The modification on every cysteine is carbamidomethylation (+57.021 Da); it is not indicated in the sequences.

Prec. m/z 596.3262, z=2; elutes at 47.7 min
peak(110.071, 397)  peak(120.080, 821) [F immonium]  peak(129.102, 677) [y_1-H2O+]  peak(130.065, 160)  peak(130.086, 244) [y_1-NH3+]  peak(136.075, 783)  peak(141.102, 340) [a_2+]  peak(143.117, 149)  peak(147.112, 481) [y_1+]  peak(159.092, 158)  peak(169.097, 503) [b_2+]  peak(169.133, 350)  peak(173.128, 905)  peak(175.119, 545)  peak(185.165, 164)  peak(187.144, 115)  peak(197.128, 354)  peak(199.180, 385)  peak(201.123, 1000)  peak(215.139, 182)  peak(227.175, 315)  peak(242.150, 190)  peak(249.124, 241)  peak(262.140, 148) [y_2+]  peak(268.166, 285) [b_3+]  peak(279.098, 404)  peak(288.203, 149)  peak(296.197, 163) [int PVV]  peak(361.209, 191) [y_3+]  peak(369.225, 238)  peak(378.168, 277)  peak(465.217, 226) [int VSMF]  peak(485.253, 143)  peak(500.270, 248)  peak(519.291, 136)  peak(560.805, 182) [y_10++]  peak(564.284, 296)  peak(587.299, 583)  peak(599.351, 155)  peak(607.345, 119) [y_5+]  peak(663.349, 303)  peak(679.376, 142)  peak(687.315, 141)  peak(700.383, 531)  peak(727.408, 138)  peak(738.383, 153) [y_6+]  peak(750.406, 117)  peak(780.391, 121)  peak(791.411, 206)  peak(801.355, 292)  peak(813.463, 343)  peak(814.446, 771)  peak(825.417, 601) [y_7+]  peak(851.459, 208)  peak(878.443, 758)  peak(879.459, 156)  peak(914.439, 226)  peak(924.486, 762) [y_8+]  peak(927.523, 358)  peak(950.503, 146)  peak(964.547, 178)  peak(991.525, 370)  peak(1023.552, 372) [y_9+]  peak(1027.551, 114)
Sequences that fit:
#1 APVVSMFVVDK, probability 99%
Theoretical neutral mass: 1190.6369 Da
Backbone bonds with an ion: 9 of 10
Residues the ladder does not order: F7-V8

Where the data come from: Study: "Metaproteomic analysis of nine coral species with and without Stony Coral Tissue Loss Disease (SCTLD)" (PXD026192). Metaproteomic survey of the coral holobiont in nine reef-building coral species sampled as apparently healthy colonies or colonies with Stony Coral Tissue Loss Disease (SCTLD), to find molecular traits of disease progression shared across species. The runs here cover six species. Conditions of this sample: organism: Meandrina meandrites; material: coral nubbin (tissue with skeleton). Enzymatic digestion was performed using trypsin. For these measurements the instrument was Orbitrap Fusion Lumos.